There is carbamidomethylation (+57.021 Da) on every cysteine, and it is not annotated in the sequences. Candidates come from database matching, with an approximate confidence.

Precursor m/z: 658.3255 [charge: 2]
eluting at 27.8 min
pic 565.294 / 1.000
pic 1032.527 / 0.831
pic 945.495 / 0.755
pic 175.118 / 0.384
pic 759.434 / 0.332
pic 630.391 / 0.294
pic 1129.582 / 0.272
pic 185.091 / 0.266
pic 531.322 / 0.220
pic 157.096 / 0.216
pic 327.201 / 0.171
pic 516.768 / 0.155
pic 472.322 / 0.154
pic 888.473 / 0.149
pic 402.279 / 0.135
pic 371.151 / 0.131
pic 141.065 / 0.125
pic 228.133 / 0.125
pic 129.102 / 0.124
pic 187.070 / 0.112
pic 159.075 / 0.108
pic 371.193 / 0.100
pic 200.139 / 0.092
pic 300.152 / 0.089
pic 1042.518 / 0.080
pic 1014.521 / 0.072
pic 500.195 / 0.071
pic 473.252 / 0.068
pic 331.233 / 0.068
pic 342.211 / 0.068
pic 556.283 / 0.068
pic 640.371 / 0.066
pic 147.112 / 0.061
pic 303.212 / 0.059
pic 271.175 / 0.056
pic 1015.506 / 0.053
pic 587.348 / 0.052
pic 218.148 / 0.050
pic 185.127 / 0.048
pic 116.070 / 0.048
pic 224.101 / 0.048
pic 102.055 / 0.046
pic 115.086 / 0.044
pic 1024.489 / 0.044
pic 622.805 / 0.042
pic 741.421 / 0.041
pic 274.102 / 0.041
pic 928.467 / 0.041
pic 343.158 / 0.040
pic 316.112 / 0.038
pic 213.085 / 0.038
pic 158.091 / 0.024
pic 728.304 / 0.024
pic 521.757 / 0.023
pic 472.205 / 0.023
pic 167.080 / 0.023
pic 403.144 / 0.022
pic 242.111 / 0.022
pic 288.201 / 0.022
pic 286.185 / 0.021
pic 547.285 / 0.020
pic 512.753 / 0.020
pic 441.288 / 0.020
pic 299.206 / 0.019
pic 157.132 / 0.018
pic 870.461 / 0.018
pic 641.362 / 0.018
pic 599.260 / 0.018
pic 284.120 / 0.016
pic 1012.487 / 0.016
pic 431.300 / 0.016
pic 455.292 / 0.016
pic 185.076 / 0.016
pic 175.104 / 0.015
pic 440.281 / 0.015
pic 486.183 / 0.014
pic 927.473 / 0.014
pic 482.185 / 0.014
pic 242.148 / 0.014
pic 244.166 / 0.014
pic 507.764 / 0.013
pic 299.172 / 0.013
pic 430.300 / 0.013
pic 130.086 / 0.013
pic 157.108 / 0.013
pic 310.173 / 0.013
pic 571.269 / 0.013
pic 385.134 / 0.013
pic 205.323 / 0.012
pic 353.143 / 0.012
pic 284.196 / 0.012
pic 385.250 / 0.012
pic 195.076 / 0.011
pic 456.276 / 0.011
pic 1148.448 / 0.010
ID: ADPSGEEVEVKR
Chance of being right: 99%
Runners-up: none
Modified residues: none | Formula: C54H90N16O22 | Calculated mass: 1314.6416 Da | Error: -3.9 ppm | Matched intensity: 75% | Backbone bonds with an ion: 11 of 11 | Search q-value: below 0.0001 | Source protein: cAMP-dependent protein kinase type II regulatory subunit (MEDL_45752, A0A8S3THE1) | Residues: 290-301 | Neutral mass: 1314.636 Da | Order taken from the database: none
Explained peaks: 565.294 (y10^2+), 1032.527 (y9), 945.495 (y8), 175.118 (y1), 759.434 (y6), 630.391 (y5), 1129.582 (y10), 185.091 (int PS), 531.322 (y4), 157.096 (int PS-28), 516.768 (y9^2+), 888.473 (y7), 402.279 (y3), 371.151 (b4), 187.070 (b2), 159.075 (a2), 1014.521 (y9-18), 500.195 (int PSGEE), 473.252 (y8^2+), 556.283 (y10-18^2+), 303.212 (y2), 1015.506 (y9-17), 224.101 (int PSG-18), 102.055 (imm E), 622.805 (y11^2+), 741.421 (y6-18), 274.102 (int SGE), 928.467 (y8-17), 343.158 (a4), 316.112 (int GEE), 213.085 (int DP), 158.091 (y1-17), 167.080 (int PS-18), 403.144 (int SGEE), 242.111 (int PSG), 286.185 (y2-17), 870.461 (y7-18), 599.260 (int PSGEEV), 284.120 (b3), 507.764 (y9-18^2+), 157.108 (y1-18), 571.269 (b11^2+), 353.143 (b4-18), 385.250 (y3-17), 456.276 (int VEVK)

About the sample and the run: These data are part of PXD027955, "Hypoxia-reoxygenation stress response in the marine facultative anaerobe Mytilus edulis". Sample from Mytilus edulis. Recorded for this sample: material: digestive gland mitochondria; extract: phosphoprotein enrichment; treatment: normoxic control. Proteins were subjected to digestion with trypsin. Spectrometer: Q Exactive.